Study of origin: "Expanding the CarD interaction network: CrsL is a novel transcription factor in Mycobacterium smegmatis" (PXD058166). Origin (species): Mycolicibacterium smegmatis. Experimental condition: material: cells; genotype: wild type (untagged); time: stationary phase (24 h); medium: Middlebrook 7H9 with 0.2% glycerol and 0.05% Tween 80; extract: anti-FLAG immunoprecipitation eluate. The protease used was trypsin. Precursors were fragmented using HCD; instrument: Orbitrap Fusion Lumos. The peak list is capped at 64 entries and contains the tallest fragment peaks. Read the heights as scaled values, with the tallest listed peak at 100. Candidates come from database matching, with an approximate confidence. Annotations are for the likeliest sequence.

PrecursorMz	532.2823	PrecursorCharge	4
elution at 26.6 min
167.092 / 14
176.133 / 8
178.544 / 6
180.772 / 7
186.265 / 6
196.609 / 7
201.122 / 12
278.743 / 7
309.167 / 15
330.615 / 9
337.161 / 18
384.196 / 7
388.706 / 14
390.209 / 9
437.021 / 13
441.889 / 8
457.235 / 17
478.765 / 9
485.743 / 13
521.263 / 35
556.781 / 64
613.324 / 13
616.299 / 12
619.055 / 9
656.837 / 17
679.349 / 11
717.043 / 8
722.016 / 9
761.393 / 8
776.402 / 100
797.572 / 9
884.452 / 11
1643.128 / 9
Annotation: y(8) = 776.402, y(12)(2+) = 556.781, y(11)(2+) = 521.263, internal AAGH = 337.161, y(9)(2+) = 457.235, y(14)(2+) = 656.837, y(8)(2+) = 388.706, y(13)(2+) = 613.324, y(10)(2+) = 485.743, internal SL = 201.122, y(7) = 679.349, b(9)-17 = 884.452, y(4) = 390.209
Top candidate: TKLNVNGSSLAAGHPFAATGGR
Reliability: 0.90
Alternatives: none found
Elemental formula: C91H148N30O29; Theoretical neutral mass: 2125.1028 Da; Error: -1.3 ppm; Explained intensity: 65%; Bond coverage: 9 of 21; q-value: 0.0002; Protein: 3-ketoacyl-CoA thiolase (MSMEG_0373, A0QPE8); Observed mass: 2125.100 Da; Order taken from the database: T1-S8, F16-A18, T19-R22